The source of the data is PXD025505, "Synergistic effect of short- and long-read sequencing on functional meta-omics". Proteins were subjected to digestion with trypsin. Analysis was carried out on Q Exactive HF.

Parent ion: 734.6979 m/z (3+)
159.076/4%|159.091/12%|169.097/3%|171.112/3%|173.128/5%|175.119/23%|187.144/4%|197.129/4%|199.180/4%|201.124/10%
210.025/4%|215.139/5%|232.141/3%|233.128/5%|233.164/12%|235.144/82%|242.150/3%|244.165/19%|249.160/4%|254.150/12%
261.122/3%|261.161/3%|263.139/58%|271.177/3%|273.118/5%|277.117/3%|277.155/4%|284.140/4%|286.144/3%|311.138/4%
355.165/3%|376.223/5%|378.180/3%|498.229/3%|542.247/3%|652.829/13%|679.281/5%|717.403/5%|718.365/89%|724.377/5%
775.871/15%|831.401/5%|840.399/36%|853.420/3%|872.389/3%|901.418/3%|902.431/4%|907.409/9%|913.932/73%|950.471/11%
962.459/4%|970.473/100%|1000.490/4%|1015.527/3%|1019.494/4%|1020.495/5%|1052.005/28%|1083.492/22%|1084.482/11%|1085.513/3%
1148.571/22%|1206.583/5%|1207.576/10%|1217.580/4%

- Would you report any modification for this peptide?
  No.

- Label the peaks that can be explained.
    175.119 y1
  724.377 y6
  853.420 y7
  950.471 y8
  1148.571 y10
  718.365 y12^2+
  775.871 y13^2+
  840.399 y14^2+
  913.932 y15^2+
  970.473 y16^2+
  1052.005 y17^2+
  263.139 b2
  376.223 b3
  271.177 y2-17
  831.401 y14-18^2+
  235.144 a2
  233.164 int LF-28
  249.160 int YL-28
  261.161 int LF
  277.117 int FE
  277.155 int YL

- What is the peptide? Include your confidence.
  VYLFEDMRPTPEMSFAIR [0.99]

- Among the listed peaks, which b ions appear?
  b2 and b3.

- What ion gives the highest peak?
  For m/z 970.473, the assignment is y16^2+: the last 16 residues (LFEDMRPTPEMSFAIR), charge 2+.